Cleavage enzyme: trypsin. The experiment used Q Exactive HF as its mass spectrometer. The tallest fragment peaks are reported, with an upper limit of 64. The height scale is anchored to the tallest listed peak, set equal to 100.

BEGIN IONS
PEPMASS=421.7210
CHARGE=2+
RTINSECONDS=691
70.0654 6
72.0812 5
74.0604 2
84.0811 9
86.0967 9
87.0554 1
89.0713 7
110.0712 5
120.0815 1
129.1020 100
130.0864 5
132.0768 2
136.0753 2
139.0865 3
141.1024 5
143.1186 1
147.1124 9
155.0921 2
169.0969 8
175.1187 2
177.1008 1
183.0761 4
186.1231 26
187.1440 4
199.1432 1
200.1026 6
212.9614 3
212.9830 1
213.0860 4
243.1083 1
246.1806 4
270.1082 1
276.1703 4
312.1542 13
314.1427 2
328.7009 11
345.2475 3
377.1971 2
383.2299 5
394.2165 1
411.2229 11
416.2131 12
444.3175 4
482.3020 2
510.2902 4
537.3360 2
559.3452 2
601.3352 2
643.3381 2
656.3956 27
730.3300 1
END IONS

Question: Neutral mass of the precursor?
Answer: Multiplying (m/z − 1.00728) by 2 gives a neutral mass of 841.427 Da.

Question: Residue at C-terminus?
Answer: Lysine, symbol K.

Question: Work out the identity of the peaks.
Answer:
mz,ion
147.1124,y1 +K
416.2131,y4 +PGD
643.3381,y6 +NI
200.1026,b2 +AQ
314.1427,b3 +N
129.1020,y1-H2O
130.0864,y1-NH3
377.1971,y7-H2O²⁺
183.0761,b2-NH3
70.0654,immonium P
84.0811,immonium K-NH3
86.0967,immonium L/I
87.0554,immonium N

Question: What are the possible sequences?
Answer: AQNIPGDK 0.95

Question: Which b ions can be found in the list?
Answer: b2 and b3.

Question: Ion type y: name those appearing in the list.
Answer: y1, y4 and y6.

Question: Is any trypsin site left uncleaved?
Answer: No missed cleavages.

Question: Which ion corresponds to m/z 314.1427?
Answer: m/z 314.1427 represents b3, namely the first 3 residues (AQN), charge 1+.